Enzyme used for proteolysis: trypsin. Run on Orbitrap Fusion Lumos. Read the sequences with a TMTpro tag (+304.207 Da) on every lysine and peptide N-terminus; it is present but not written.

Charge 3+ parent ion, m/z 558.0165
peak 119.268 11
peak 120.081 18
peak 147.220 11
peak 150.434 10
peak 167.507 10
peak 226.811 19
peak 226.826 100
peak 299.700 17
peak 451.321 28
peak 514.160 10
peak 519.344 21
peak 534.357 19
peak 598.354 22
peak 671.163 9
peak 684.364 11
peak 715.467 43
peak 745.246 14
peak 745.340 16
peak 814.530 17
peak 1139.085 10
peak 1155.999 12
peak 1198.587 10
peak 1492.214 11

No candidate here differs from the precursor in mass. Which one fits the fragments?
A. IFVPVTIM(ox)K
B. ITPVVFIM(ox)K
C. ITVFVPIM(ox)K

B

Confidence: very strong
Fragment ions: 120.08 = imm. F | 451.32 = y1 | 519.34 = b2 | 534.36 = y2-CH4SO | 598.35 = y2 | 715.47 = b4 | 814.53 = b5